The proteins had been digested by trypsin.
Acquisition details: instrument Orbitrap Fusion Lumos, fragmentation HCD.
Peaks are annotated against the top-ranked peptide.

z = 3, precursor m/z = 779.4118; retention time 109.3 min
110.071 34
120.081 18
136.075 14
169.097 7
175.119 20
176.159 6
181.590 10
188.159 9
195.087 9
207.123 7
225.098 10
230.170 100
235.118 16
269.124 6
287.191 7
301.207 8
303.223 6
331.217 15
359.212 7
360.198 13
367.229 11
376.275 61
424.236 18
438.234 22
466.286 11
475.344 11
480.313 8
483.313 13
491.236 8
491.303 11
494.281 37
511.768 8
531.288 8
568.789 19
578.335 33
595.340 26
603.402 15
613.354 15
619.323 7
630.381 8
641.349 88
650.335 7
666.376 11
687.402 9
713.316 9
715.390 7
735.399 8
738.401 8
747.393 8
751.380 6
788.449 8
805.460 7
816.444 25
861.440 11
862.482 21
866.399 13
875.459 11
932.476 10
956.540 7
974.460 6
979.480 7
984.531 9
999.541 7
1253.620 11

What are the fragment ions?
- imm(H), 110.07
- imm(F), 120.08
- y1, 175.12
- cleaved tag, 230.17
- b1, 287.19
- b3, 483.31
- y5, 531.29
- b4, 630.38
- b5, 687.40
- b13++, 738.40
- a6, 788.45
- b6, 816.44
- y9, 861.44
- y10, 932.48
- a8, 956.54
- b8, 984.53
- y13, 1253.62

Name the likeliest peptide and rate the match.
[TMT6plex]-GPVFGEPAVPSHASGVSLGEGR [0.99]
Probably co-isolated: [TMT6plex]-TYFPHFNLSHGSDQVK[TMT6plex]/3 at m/z 779.08, with y1 376.28, y2 475.34, b2 494.28, y3 603.40, b3 641.35, y5 805.46, y6 862.48, b5 875.46, y7 999.54